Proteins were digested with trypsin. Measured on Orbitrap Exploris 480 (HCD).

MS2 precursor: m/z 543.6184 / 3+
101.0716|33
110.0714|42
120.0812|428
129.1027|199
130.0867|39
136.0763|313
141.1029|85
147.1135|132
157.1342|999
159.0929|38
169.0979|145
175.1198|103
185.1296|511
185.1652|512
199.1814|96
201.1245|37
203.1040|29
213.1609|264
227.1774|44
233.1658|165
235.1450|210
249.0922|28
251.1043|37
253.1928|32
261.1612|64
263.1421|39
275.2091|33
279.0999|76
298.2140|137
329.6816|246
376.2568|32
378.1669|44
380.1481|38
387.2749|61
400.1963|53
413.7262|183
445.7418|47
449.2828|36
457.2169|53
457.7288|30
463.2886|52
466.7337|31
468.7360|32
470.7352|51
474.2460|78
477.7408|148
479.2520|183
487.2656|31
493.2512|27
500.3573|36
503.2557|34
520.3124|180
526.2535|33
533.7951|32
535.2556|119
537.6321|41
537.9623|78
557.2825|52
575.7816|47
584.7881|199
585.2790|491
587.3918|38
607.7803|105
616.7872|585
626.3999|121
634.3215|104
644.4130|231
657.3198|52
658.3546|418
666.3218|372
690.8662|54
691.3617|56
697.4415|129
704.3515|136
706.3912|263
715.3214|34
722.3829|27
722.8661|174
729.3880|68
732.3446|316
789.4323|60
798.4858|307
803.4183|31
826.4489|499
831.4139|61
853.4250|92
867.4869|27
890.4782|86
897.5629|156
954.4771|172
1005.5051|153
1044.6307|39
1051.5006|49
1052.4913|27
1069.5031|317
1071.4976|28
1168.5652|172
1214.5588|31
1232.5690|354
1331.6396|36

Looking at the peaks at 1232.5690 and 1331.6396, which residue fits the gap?
Subtraction gives 99.0706, which matches the residue mass of valine (V) (99.0684).

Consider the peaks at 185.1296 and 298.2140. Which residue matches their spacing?
The residue mass of leucine or isoleucine (L/I) is 113.0841, which matches the gap of 113.0844.

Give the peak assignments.
147.11,y1
275.21,y2
376.26,y3
463.29,y4
520.31,y5
706.39,y6
853.43,y7
954.48,y8
477.74,y8++
1069.50,y9
535.26,y9++
1232.57,y10
616.79,y10++
1331.64,y11
666.32,y11++
722.87,y12++
185.13,b2
298.21,b3
129.10,y1-H2O
130.09,y1-NH3
789.43,y7-CH4SO
890.48,y8-CH4SO
445.74,y8-CH4SO++
468.74,y8-H2O++
1005.51,y9-CH4SO
1051.50,y9-H2O
503.26,y9-CH4SO++
526.25,y9-H2O++
1168.57,y10-CH4SO
1214.56,y10-H2O
584.79,y10-CH4SO++
607.78,y10-H2O++
634.32,y11-CH4SO++
657.32,y11-H2O++
690.87,y12-CH4SO++
157.13,a2
378.17,int VYD
380.15,int YDT
136.08,Imm-Y
159.09,Imm-W
691.36,y12-CH4SO++ iso1

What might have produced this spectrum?
ALIVYDTM[Oxidation]WGSTKK, 99%

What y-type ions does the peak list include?
y1, y2, y3, y4, y5, y6, y7, y8, y9, y10, y11 and y12.